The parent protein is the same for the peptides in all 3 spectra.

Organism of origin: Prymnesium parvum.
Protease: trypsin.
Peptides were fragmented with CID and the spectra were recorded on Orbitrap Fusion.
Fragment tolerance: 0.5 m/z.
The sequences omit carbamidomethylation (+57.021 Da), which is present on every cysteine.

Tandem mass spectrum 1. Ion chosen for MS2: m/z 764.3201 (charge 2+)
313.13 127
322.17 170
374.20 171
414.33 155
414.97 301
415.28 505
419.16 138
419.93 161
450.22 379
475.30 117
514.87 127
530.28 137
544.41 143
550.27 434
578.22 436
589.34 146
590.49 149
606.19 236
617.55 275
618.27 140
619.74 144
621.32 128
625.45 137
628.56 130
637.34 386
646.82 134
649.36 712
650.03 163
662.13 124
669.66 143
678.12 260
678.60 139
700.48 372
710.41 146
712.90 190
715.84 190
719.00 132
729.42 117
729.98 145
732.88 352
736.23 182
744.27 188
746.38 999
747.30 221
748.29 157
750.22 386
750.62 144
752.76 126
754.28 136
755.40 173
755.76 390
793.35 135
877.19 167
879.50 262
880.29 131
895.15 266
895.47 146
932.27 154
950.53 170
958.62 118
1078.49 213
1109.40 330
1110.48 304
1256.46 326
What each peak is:
322.17	y2
450.22	y3
578.22	y4
750.22	y6
1109.40	y9
1256.46	y10
678.60	y11++
419.16	b4
950.53	b9
1078.49	b10
932.27	b9-H2O
649.36	y5 or b6
879.50	y7 or b8
755.76	precursor-H2O++
Sequences that fit:
1) TAVM(+15.99)DDETAQQM(+15.99)R	99%

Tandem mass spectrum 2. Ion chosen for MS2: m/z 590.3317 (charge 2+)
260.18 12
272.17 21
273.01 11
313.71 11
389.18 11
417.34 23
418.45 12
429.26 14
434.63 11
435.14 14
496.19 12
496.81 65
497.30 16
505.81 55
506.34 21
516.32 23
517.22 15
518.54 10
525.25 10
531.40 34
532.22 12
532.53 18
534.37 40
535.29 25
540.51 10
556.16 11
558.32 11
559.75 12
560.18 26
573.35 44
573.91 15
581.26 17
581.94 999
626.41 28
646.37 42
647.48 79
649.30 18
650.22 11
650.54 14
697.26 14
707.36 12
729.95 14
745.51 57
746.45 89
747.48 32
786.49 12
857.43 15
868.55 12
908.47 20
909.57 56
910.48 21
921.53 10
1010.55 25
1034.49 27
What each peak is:
531.40	y5
646.37	y6
745.51	y7
908.47	y8
272.17	b3
534.37	b5
417.34	b4-H2O
516.32	b5-H2O
506.34	a5
532.22	y5 13C
Sequences that fit:
1) LGTYVDGTLLK	99%

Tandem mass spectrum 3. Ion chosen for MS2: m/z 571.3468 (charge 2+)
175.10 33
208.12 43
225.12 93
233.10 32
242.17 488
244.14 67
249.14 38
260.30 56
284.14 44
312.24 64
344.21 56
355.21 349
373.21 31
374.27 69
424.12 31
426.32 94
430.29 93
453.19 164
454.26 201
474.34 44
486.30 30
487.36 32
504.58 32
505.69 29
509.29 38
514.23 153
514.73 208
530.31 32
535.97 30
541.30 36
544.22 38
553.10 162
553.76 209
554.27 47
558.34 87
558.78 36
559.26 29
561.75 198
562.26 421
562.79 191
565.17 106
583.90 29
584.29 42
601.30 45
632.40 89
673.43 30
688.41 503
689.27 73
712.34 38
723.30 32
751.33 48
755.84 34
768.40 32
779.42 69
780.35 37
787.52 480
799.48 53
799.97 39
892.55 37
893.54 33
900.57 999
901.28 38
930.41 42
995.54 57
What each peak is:
260.30	y2
374.27	y3
487.36	y4
601.30	y5
688.41	y6
787.52	y7
900.57	y8
514.73	y9++
242.17	b2
355.21	b3
454.26	b4
541.30	b5
768.40	b7
995.54	b9
225.12	b2-NH3
426.32	a4
562.26	precursor-H2O++
689.27	y6 13C
Sequences that fit:
1) LQLVSNINLK	99%

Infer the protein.
Fimbrin (AB1Y20_003342, A0AB34JAL3).

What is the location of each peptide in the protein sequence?
LGTYVDGTLLK (176-186), TAVMDDETAQQMR (462-474), LQLVSNINLK (685-694).

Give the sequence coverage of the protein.
Coverage 3% (34/1085 residues).